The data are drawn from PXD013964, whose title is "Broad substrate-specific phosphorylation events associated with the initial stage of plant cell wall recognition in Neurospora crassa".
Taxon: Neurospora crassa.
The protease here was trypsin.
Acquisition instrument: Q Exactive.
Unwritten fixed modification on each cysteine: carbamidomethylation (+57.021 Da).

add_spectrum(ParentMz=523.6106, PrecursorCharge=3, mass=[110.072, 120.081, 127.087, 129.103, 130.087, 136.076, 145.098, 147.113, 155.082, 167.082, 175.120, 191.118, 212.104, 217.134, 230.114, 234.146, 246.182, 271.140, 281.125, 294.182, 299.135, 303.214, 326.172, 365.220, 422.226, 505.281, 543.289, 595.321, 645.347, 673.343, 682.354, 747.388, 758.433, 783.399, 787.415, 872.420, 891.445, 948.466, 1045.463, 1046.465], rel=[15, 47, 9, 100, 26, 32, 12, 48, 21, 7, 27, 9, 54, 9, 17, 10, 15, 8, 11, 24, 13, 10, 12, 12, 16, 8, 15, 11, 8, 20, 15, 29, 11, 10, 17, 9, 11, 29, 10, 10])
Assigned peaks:
m/z 175.120: y1 +R
m/z 303.214: y2 +K
m/z 595.321: y4 +YE
m/z 682.354: y5 +S
m/z 783.399: y6 +T
m/z 673.343: b7
m/z 191.118: a2
m/z 645.347: a7
m/z 299.135: internal PGSG
m/z 120.081: immonium F
m/z 136.076: immonium Y
Match: AFRPGSGLTSYEKR
Posterior probability: 90%
Modified residues: none
Chemical formula: C69H109N21O21
Theoretical neutral mass: 1567.8107 Da
Error: -0.5 ppm
Cleavages seen: 6 of 13
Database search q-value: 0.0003
Measured neutral mass: 1567.810 Da
Order taken from the database: A1-G7, Y11-E12